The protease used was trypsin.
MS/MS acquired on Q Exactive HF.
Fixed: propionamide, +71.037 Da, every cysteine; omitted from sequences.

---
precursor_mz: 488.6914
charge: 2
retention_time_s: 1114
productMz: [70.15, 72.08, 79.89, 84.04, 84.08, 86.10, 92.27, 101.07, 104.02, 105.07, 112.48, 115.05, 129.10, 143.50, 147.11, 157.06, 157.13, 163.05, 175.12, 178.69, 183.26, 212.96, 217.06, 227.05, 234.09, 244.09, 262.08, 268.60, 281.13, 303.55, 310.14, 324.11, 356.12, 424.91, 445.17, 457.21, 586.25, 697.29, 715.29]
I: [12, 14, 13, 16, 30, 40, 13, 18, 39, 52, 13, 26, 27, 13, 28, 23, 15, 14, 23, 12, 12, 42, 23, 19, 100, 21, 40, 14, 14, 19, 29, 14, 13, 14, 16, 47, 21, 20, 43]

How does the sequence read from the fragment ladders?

Neutral precursor mass: 975.368 Da, from m/z 488.6914 at charge 2+.

y ions: C-terminus first, starting mass water plus a proton (19.018):
y1 147.11: +128.09 = K
y2 310.14: +163.03 = M(+31.99)
y3 457.21: +147.07 = F
y4 586.25: +129.04 = E
y5 715.29: +129.04 = E
From: last y ion; to: whole peptide (MH+); difference: 261.09 = a gap consistent with C(+71.04) + S, or M(+15.99) + N

These singly charged ions give only part of the sequence: [261.09]EEFM[+31.9898]K.

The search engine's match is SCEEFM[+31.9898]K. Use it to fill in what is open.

261.09: SC[+71.0371], 261.078 by calculation
The peptide's calculated mass is 975.368 Da.

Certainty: highly likely, 90%
Peaks accounted for:
84.04: imm(E-H2O)
84.08: imm(K-NH3)
129.10: y1-H2O
147.11: y1
234.09: a2
262.08: b2
310.14: y2
445.17: y6^2+
457.21: y3
586.25: y4
697.29: y5-H2O
715.29: y5